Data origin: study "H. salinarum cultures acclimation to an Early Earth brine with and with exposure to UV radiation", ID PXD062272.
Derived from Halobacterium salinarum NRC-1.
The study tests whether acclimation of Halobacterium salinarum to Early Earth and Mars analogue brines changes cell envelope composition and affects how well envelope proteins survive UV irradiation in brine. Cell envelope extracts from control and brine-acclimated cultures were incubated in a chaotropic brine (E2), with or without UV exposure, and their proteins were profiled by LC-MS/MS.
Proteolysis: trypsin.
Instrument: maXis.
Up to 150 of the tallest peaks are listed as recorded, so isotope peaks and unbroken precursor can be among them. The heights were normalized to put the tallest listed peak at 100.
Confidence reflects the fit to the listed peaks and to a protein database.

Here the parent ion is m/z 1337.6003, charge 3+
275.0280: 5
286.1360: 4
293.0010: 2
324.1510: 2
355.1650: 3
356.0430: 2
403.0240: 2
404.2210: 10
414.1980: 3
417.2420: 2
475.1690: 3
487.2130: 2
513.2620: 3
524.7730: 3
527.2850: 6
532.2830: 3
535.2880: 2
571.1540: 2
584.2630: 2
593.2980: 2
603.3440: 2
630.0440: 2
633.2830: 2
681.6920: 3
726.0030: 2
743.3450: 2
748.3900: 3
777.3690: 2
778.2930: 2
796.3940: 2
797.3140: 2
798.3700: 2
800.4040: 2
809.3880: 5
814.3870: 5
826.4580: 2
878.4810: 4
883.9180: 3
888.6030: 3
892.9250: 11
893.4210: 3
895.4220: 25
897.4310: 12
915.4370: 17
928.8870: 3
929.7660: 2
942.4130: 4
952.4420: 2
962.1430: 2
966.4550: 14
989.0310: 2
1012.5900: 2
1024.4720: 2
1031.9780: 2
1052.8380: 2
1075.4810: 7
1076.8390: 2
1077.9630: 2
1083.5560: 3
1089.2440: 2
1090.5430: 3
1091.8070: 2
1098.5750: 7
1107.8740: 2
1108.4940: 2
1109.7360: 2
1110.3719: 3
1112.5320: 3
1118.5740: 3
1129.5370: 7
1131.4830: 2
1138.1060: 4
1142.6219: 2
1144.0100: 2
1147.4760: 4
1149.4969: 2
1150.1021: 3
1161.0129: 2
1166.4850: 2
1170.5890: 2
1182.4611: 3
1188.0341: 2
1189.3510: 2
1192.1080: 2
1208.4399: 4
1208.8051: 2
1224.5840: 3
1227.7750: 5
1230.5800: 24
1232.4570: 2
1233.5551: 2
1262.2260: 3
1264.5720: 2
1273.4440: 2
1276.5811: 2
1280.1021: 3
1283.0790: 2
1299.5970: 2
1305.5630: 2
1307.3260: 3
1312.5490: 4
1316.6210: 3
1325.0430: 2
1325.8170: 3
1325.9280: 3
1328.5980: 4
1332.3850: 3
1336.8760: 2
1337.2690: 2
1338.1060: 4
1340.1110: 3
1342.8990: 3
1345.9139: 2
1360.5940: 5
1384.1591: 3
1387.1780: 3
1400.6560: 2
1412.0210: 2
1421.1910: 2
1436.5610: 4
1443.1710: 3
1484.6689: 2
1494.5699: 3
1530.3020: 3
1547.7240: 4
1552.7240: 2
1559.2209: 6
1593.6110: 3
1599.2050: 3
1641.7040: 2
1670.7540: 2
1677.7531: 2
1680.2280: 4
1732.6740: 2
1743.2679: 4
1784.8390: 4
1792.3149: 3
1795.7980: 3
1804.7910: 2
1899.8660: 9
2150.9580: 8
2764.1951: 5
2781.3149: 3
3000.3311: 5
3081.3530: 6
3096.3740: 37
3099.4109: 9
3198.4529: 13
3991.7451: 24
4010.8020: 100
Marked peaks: y3 +TQR (404.2210); y4 +Q (532.2830); y7 +SFE (895.4220); y8 +A (966.4550); y9 +Y (1129.5370); y10 +T (1230.5800); y15 (1784.8390); y15²⁺ (892.9250); y16 +D (1899.8660); y17²⁺ +Y (1031.9780); y18²⁺ +S (1075.4810); y26 (3096.3740); y27²⁺ +T (1599.2050); b3 +ADV (286.1360); b4 +Q (414.1980); b5 +I (527.2850); b8 +EGT (814.3870); b9 +T (915.4370); b13 (1299.5970); b14 +T (1400.6560); b15 +F (1547.7240); y14-NH3 (1670.7540); y15-H2O²⁺ (883.9180); b8-H2O (796.3940); b9-H2O (897.4310); b25-NH3 (2764.1951); b28-NH3 (3099.4109); precursor (4010.8020); internal-EQTQ (487.2130); internal-PGTETF (633.2830); y15²⁺+i (893.4210)
Interpretation: ADVQIEGTTPGTETFQWSYDPEQTVTYASFEQTQR
Match confidence: probable, 90%
PTMs: none
Mass error: -8.5 ppm
Share of listed intensity explained: 49%
Neutral mass: 4009.779 Da
Residues whose order the peaks leave open: A1-V3, E6-T8, P10-E13, Q16-W17, P21-V25, S29-E31, T33-R35